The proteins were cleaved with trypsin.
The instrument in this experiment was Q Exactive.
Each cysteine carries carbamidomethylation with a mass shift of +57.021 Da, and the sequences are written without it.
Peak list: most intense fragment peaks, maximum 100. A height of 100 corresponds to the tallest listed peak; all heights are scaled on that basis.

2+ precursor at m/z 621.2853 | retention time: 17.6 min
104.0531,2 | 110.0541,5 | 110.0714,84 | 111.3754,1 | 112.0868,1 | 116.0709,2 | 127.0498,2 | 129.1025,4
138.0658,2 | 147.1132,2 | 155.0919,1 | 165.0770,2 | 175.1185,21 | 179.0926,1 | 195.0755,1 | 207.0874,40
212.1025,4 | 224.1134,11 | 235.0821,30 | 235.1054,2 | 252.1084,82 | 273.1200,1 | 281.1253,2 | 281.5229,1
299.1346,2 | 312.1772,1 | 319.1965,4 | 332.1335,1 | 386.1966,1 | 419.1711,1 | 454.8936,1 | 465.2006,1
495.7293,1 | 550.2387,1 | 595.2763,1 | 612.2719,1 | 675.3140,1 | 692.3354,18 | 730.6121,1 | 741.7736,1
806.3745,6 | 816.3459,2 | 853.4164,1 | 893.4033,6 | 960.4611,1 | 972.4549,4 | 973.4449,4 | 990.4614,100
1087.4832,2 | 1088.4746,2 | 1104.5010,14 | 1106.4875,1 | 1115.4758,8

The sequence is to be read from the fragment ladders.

Taking the precursor at m/z 621.2853 with its charge of 2+, we get a neutral mass of 1240.556 Da.

y series, read from the C-terminus, beginning at water plus a proton (19.018):
y1 175.1185: +156.1007 = R
y(n) 595.2763: +420.1578 = an unresolved gap
y(n) 692.3354: +97.0591 = P
y(n) 806.3745: +114.0391 = N
y(n) 893.4033: +87.0288 = S
y(n) 990.4614: +97.0581 = P
y(n) 1104.5010: +114.0396 = N
Mass difference, last y ion to MH+: 137.06 = H

b ladder from the N-terminus, baseline proton = 1.007:
b2 252.1084: +251.1011 = a gap that may be H + N (this step gives no order)
b(n) 550.2387: +298.1303 = an unresolved gap

What the steps support is HNPSNP[420.1578 Da]R; they leave the rest open.

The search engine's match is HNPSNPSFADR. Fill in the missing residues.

The gap of 420.1578 is SFAD, calculated 420.164.
Calculated mass 1240.558 Da; observed 1240.556 Da.

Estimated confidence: 0.99
Marked peaks:
110.0714 immonium H
112.0868 immonium R-NH3
175.1185 y1
212.1025 int. NP
224.1134 a2
235.0821 b2-NH3
235.1054 int. SF
252.1084 b2
273.1200 y2-NH3
281.1253 int. NPS-H2O
299.1346 int. NPS
332.1335 b3-NH3
419.1711 b4-NH3
495.7293 y9 2+
550.2387 b5
595.2763 y5
612.2719 precursor-H2O 2+
675.3140 y6-NH3
692.3354 y6
806.3745 y7
893.4033 y8
972.4549 y9-H2O
973.4449 y9-NH3
990.4614 y9
1087.4832 y10-NH3
1104.5010 y10